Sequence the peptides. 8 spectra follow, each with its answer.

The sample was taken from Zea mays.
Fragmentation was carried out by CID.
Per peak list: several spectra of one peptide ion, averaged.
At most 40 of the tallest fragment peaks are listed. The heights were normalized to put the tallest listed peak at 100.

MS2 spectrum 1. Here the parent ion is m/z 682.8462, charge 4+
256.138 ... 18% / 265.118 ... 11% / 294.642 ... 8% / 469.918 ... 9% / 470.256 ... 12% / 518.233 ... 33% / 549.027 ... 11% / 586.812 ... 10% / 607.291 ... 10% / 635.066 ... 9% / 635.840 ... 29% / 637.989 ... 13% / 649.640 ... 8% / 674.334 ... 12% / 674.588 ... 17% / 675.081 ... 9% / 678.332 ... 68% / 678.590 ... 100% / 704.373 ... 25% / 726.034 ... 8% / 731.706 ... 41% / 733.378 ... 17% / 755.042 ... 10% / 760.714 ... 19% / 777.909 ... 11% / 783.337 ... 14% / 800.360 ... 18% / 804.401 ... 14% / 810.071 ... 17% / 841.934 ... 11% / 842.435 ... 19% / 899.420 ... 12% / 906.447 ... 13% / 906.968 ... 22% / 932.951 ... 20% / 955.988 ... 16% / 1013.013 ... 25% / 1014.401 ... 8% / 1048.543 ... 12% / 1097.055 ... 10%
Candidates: {"W[Oxidation]VFSPANVEQFHVSDRPWEILR": "90%"}
Theoretical neutral mass: 2727.3558 Da
Intensity explained: 65%
Interpreted peaks: 635.840 (y10++), 704.373 (y11++), 469.918 (y11+++), 777.909 (y12++), 841.934 (y13++), 906.447 (y14++), 955.988 (y15++), 1013.013 (y16++), 1048.543 (y17++), 1097.055 (y18++), 731.706 (y18+++), 760.714 (y19+++), 518.233 (b4-H2O), 800.360 (b7-H2O), 899.420 (b8-H2O), 678.332 (prec-H2O++++), 678.590 (prec-NH3++++), 470.256 (y11+++ M+1), 842.435 (y13++ M+1)

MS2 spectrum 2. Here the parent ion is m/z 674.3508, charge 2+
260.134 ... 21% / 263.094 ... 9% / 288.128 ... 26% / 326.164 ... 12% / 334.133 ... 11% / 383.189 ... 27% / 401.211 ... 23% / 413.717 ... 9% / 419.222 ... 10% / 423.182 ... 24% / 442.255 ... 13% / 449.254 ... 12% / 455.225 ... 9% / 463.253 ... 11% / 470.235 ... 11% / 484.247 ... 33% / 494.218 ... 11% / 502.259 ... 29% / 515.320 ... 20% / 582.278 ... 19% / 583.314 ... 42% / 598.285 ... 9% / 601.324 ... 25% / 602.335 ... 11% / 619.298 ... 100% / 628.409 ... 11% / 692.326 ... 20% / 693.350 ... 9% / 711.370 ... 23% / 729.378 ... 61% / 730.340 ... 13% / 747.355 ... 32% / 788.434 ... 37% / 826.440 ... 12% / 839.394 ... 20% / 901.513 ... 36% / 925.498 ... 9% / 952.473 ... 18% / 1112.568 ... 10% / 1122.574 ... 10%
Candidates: {"TWITVQPVEGAF": "99%"}
Theoretical neutral mass: 1346.6871 Da
Intensity explained: 62%
Interpreted peaks: 423.182 (y4), 619.298 (y6), 747.355 (y7), 288.128 (b2), 401.211 (b3), 502.259 (b4), 601.324 (b5), 729.378 (b6), 826.440 (b7), 925.498 (b8), 484.247 (b4-H2O), 583.314 (b5-H2O), 711.370 (b6-H2O), 260.134 (a2), 326.164 (internal PVE), 383.189 (internal PVEG), 442.255 (internal ITVQ), 602.335 (b5 M+1)

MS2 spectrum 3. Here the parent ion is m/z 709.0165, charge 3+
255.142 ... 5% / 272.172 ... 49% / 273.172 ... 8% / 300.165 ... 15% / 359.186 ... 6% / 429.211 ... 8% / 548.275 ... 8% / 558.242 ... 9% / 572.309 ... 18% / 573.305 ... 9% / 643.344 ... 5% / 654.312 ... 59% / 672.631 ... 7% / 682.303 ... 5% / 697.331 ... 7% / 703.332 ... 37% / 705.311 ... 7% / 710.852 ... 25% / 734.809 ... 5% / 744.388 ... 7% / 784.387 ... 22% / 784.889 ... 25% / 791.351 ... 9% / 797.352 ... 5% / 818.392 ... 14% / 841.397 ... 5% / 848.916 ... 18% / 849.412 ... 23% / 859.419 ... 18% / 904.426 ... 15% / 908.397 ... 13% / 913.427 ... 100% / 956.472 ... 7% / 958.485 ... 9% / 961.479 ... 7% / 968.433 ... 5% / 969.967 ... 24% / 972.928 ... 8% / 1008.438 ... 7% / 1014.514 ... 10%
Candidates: {"WIEEFLPDHVDTAGGPVSR": "99%"}
Theoretical neutral mass: 2124.0276 Da
Intensity explained: 84%
Interpreted peaks: 572.309 (y6), 643.344 (y7), 744.388 (y8), 859.419 (y9), 958.485 (y10), 548.275 (y11++), 654.312 (y13++), 710.852 (y14++), 784.387 (y15++), 848.916 (y16++), 913.427 (y17++), 969.967 (y18++), 300.165 (b2), 429.211 (b3), 558.242 (b4), 705.311 (b5), 818.392 (b6), 841.397 (y9-H2O), 904.426 (y17-H2O++), 682.303 (b11-H2O++), 272.172 (a2), 703.332 (prec-NH3+++), 273.172 (a2 M+1), 573.305 (y6 M+1), 784.889 (y15++ M+1), 849.412 (y16++ M+1)

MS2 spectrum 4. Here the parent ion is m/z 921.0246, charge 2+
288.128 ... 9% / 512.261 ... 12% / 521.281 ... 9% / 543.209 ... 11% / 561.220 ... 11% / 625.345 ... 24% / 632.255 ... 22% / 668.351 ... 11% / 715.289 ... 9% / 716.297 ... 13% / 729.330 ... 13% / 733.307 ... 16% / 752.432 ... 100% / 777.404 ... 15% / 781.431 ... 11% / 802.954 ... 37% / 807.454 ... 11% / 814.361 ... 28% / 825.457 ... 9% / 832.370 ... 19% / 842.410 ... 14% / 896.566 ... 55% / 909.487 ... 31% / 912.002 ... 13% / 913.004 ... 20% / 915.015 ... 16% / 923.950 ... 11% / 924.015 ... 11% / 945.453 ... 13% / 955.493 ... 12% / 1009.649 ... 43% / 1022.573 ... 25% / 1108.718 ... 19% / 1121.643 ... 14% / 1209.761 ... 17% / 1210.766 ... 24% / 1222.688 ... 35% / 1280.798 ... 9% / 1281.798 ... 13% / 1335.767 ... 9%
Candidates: {"WTDSAATVLPILAELLK": "90%"}
Theoretical neutral mass: 1840.0346 Da
Intensity explained: 42%
Interpreted peaks: 896.566 (y8), 1009.649 (y9), 1108.718 (y10), 1209.761 (y11), 1280.798 (y12), 288.128 (b2), 561.220 (b5), 632.255 (b6), 733.307 (b7), 832.370 (b8), 945.453 (b9), 543.209 (b5-H2O), 715.289 (b7-H2O), 814.361 (b8-H2O), 912.002 (prec-H2O++), 1210.766 (y11 M+1), 1281.798 (y12 M+1)

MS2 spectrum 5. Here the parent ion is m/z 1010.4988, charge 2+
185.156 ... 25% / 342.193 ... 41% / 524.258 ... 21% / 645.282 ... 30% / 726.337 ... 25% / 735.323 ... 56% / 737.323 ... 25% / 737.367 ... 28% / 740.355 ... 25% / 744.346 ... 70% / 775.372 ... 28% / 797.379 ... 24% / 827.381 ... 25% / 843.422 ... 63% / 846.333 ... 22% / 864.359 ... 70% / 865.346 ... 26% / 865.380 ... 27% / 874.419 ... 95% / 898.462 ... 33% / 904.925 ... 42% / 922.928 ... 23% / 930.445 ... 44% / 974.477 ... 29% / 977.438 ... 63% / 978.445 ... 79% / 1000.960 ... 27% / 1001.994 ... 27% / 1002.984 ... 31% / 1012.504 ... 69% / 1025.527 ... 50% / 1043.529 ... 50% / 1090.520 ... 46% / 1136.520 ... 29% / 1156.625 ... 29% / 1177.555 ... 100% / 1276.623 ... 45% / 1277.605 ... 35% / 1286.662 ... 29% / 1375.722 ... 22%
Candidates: {"VLEGMDVVSLIESQETDR": "90%"}
Theoretical neutral mass: 2018.9830 Da
Intensity explained: 51%
Interpreted peaks: 735.323 (y6), 864.359 (y7), 977.438 (y8), 1090.520 (y9), 1177.555 (y10), 1276.623 (y11), 342.193 (b3), 645.282 (b6), 744.346 (b7), 843.422 (b8), 930.445 (b9), 1043.529 (b10), 1156.625 (b11), 846.333 (y7-H2O), 726.337 (b7-H2O), 1025.527 (b10-H2O), 1277.605 (y11 M+1)

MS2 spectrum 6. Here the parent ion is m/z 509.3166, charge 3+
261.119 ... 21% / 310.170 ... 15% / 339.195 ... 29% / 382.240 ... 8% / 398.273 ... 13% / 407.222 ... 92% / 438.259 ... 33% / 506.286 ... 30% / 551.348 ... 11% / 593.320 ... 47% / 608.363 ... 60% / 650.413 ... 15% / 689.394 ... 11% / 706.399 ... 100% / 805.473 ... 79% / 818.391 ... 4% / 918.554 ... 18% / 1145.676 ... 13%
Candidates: {"VAPIQVIVISVPYK": "99%"}
Theoretical neutral mass: 1524.9280 Da
Intensity explained: 94%
Interpreted peaks: 310.170 (y2), 407.222 (y3), 506.286 (y4), 593.320 (y5), 706.399 (y6), 805.473 (y7), 918.554 (y8), 1145.676 (y10), 608.363 (b6), 261.119 (internal PY), 339.195 (internal PIQ), 438.259 (internal PIQV), 551.348 (internal PIQVI), 650.413 (internal PIQVIV)

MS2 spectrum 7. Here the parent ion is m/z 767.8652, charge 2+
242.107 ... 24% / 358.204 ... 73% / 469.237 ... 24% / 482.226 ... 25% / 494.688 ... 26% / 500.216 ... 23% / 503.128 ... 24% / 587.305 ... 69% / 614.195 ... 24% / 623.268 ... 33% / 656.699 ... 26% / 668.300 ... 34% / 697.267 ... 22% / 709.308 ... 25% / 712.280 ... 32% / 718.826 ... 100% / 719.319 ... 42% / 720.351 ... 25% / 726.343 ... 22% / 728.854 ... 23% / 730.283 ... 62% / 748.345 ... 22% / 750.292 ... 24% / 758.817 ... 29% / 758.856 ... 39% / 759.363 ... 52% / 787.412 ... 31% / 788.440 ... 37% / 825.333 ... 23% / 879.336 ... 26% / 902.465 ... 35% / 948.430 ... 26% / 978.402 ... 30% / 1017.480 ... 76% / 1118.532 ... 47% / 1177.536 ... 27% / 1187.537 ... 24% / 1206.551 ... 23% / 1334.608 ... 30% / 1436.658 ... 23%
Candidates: {"VTESTDDTVTQPNK": "99%"}
Theoretical neutral mass: 1533.7158 Da
Intensity explained: 48%
Interpreted peaks: 358.204 (y3), 587.305 (y5), 787.412 (y7), 902.465 (y8), 1017.480 (y9), 1118.532 (y10), 1334.608 (y12), 948.430 (b9), 1177.536 (b11), 469.237 (y4-NH3), 1187.537 (y11-H2O), 709.308 (y13-H2O++), 500.216 (b5-H2O), 730.283 (b7-H2O), 758.856 (prec-H2O++), 759.363 (prec-NH3++)

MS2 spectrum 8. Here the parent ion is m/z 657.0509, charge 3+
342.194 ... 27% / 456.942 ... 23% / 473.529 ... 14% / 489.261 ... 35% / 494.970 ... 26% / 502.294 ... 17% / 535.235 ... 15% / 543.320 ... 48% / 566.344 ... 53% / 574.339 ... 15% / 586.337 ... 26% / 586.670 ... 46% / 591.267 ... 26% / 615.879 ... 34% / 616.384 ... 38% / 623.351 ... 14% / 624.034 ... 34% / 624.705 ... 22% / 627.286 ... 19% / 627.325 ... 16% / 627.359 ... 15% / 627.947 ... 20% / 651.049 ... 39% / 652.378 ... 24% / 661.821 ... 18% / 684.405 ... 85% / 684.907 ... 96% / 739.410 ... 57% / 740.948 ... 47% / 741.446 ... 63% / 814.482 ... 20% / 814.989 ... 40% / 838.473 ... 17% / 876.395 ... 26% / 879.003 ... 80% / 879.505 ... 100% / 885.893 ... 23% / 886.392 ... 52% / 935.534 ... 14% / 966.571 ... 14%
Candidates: {"VLEFLHVKPGKGAAFVRT": "90%"}
Theoretical neutral mass: 1968.1309 Da
Intensity explained: 71%
Interpreted peaks: 502.294 (y10++), 566.344 (y11++), 615.879 (y12++), 684.405 (y13++), 740.948 (y14++), 814.482 (y15++), 543.320 (y15+++), 879.003 (y16++), 586.337 (y16+++), 935.534 (y17++), 624.034 (y17+++), 342.194 (b3), 489.261 (b4), 739.410 (b6), 838.473 (b7), 966.571 (b8), 616.384 (b11-NH3++), 651.049 (prec-H2O+++), 586.670 (y16+++ M+1), 684.907 (y13++ M+1), 741.446 (y14++ M+1), 879.505 (y16++ M+1)